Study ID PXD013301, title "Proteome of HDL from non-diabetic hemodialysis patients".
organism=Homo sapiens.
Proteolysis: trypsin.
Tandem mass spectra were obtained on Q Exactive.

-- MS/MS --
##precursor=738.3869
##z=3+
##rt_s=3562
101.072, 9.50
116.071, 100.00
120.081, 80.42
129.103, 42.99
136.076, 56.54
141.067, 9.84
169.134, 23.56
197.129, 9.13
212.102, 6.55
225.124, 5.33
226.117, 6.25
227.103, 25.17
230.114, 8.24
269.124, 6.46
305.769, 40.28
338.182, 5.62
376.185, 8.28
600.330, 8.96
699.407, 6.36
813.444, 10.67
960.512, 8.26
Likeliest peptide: KAGTELVNFLSYFVELGTQP
Confidence: 0.90
Monoisotopic mass: 2212.1416 Da
Precursor mass error: -1.2 ppm
Explained intensity: 70%
Bonds covered: 5 of 19
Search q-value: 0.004
Source protein: Apolipoprotein A-II (APOA2, P02652)
Residues: 78-97
Organism: Homo sapiens
Peak identities: imm Q at 101.072 | y1 at 116.071 | imm F at 120.081 | imm Y at 136.076 | internal-TQ-H2O at 212.102 | y2-H2O at 226.117 | y2-NH3 at 227.103 | internal-TQ at 230.114 | internal-FVE at 376.185 | b6 at 600.330 | b7 at 699.407 | b8 at 813.444 | b9 at 960.512